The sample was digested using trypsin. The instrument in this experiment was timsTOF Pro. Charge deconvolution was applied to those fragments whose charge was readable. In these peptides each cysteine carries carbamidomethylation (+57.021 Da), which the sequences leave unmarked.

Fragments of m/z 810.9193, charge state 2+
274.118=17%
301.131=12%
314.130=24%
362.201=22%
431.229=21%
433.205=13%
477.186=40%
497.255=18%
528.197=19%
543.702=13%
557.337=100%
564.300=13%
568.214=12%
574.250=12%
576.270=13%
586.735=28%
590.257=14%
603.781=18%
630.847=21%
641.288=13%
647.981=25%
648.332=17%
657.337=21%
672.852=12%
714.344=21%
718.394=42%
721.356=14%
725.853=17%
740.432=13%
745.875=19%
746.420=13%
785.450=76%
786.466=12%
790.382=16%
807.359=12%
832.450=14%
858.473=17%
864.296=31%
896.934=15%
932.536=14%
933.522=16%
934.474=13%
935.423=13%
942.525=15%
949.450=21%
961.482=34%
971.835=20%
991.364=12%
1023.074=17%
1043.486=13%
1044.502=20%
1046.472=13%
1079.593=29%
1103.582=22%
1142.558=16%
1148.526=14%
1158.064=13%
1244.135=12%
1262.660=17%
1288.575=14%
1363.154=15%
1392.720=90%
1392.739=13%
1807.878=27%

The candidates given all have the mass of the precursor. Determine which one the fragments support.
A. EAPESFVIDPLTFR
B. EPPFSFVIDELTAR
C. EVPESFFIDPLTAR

Option: C; peptide: EVPESFFIDPLTAR.

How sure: 0.99
Annotation: 557.337 = y5, 648.332 = y11++, 721.356 = internal PESFFI, 785.450 = y7, 932.536 = y8, 949.450 = b8, 1046.472 = b9-H2O, 1079.593 = y9, 1392.720 = y12